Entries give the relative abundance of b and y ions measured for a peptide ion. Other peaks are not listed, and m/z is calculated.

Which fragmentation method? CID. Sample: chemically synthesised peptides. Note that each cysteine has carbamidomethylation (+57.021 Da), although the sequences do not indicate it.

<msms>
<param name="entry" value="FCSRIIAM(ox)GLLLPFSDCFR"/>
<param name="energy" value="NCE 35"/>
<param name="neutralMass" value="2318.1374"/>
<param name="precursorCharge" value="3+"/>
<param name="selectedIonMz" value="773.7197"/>
<moz>464.703 482.218 521.245 526.754 551.240 583.296 597.245 639.839 664.324 684.277 696.381 736.357 744.907 818.441 831.345 848.445 861.957 928.398 1041.482 1073.020 1154.566 1165.586 1278.670 1391.754</moz>
<height>28 2 8 5 1 27 5 83 4 7 89 2 3 2 4 1 4 100 12 2 5 3 4 7</height>
<label>"y7^2" "y3" "y8^2" "b9^2" "b4" "b10^2" "y4" "b11^2" "b5" "y5" "b12^2" "y12^2" "b13^2" "b14^2" "y6" "b7" "b15^2" "y7" "y8" "b18^2" "y9" "b10" "b11" "b12"</label>
</msms>

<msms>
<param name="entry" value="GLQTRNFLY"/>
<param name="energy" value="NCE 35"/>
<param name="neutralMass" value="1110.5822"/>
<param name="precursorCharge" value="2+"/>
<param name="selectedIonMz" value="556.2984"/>
<moz>171.113 182.081 278.664 295.165 299.171 356.692 400.219 407.216 409.219 442.234 465.761 471.246 527.788 670.363 712.378 813.425 817.432 930.516 941.484</moz>
<height>1 28 3 25 3 1 8 1 10 5 100 23 18 5 4 9 39 67 3</height>
<label>"b2" "y1" "b5^2" "y2" "b3" "y5^2" "b4" "y6^2" "b7^2" "y3" "b8^2" "y7^2" "y8^2" "b6" "y5" "y6" "b7" "b8" "y7"</label>
</msms>

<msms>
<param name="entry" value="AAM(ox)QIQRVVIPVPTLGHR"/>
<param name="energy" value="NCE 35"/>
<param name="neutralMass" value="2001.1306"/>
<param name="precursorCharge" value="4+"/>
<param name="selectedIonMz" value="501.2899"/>
<moz>175.119 185.103 227.466 241.645 290.117 292.840 312.178 340.696 363.557 369.199 390.230 396.580 408.213 418.175 438.756 448.614 457.747 482.283 495.298 507.282 528.995 531.260 544.832 563.824 571.681 583.331 594.367 610.014 612.350 620.693 644.372 659.318 661.884 680.384 710.411 760.935 779.452 792.988 815.419 817.477 876.505 914.488 1013.556 1126.640</moz>
<height>3 2 3 2 3 2 2 100 2 18 1 3 20 4 24 18 21 40 31 31 9 6 13 86 19 14 9 3 37 54 7 6 32 58 2 5 1 2 1 1 9 2 9 7</height>
<label>"y1" "y3^2" "y6^3" "y4^2" "b3" "y8^3" "y2" "y6^2" "y10^3" "y3" "y7^2" "y11^3" "b7^2" "b4" "y8^2" "y12^3" "b8^2" "y4" "y9^2" "b9^2" "y14^3" "b5" "y10^2" "b10^2" "y15^3" "y5" "y11^2" "b17^3" "b11^2" "y16^3" "y17^3" "b6" "b12^2" "y6" "b13^2" "b14^2" "y7" "y14^2" "b7" "b15^2" "y8" "b8" "b9" "b10"</label>
</msms>

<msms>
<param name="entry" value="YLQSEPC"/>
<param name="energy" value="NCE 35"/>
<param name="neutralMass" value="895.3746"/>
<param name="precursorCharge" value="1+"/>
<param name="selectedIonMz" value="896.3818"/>
<moz>276.101 277.155 405.213 492.245 620.234 621.288 718.341</moz>
<height>19 2 14 6 4 100 2</height>
<label>"y2" "b2" "b3" "b4" "y5" "b5" "b6"</label>
</msms>

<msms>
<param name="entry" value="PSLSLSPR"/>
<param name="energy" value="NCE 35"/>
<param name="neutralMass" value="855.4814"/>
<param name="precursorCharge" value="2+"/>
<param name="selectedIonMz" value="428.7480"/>
<moz>175.119 185.092 236.648 272.172 280.164 298.176 336.706 359.204 380.222 385.208 472.288 498.292 559.320 585.324 672.404 759.436</moz>
<height>4 31 1 14 32 15 7 46 2 25 41 23 100 9 89 43</height>
<label>"y1" "b2" "y4^2" "y2" "y5^2" "b3" "y6^2" "y3" "y7^2" "b4" "y4" "b5" "y5" "b6" "y6" "y7"</label>
</msms>

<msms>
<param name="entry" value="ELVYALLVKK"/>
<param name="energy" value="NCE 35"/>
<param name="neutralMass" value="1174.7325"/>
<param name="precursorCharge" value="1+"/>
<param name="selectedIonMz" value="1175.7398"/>
<moz>342.202 374.276 487.360 505.266 576.303 600.444 671.481 689.387 802.471 834.545 901.539 933.613 1029.634 1046.697</moz>
<height>1 3 22 2 16 9 37 74 100 9 57 4 4 5</height>
<label>"b3" "y3" "y4" "b4" "b5" "y5" "y6" "b6" "b7" "y7" "b8" "y8" "b9" "y9"</label>
</msms>

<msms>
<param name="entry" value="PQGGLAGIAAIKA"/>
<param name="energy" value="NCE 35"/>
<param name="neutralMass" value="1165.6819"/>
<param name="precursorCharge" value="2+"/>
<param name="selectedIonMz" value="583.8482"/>
<moz>218.150 226.119 283.140 331.234 340.162 402.271 453.246 473.308 524.283 535.322 539.324 643.414 694.388 714.451 765.425 827.535 836.462 884.556 941.578 949.547 1069.636</moz>
<height>17 24 5 7 4 7 11 20 14 8 9 27 16 29 14 6 41 10 100 66 6</height>
<label>"y2" "b2" "b3" "y3" "b4" "y4" "b5" "y5" "b6" "y12^2" "b12^2" "y7" "b8" "y8" "b9" "y9" "b10" "y10" "y11" "b11" "y12"</label>
</msms>

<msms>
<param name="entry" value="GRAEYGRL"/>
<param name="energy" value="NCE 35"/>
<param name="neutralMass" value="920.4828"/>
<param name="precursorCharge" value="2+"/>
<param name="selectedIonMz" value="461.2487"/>
<moz>214.130 345.224 395.701 414.210 508.288 577.273 634.294 637.330 708.367</moz>
<height>25 12 100 88 88 25 25 25 75</height>
<label>"b2" "y3" "b7^2" "b4" "y4" "b5" "b6" "y5" "y6"</label>
</msms>

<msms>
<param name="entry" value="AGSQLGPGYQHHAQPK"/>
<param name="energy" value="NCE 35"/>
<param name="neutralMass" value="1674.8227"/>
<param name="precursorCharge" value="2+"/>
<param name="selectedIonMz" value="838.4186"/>
<moz>244.166 344.156 372.224 443.261 457.241 504.754 514.262 580.320 581.791 610.302 611.315 617.292 652.810 666.844 668.336 717.379 730.873 765.366 774.389 802.900 845.438 959.458 1008.501 1065.522 1096.517 1162.575 1219.597 1233.576 1304.613 1332.681 1432.672</moz>
<height>7 4 6 12 8 2 6 24 9 9 6 1 6 15 7 100 5 12 38 5 2 3 11 8 22 73 84 15 24 11 57</height>
<label>"y2" "b4" "y3" "y4" "b5" "y8^2" "b6" "y5" "y10^2" "y11^2" "b7" "b12^2" "b13^2" "y12^2" "b8" "y6" "y13^2" "b15^2" "y14^2" "y15^2" "y7" "b10" "y8" "y9" "b11" "y10" "y11" "b12" "b13" "y12" "b14"</label>
</msms>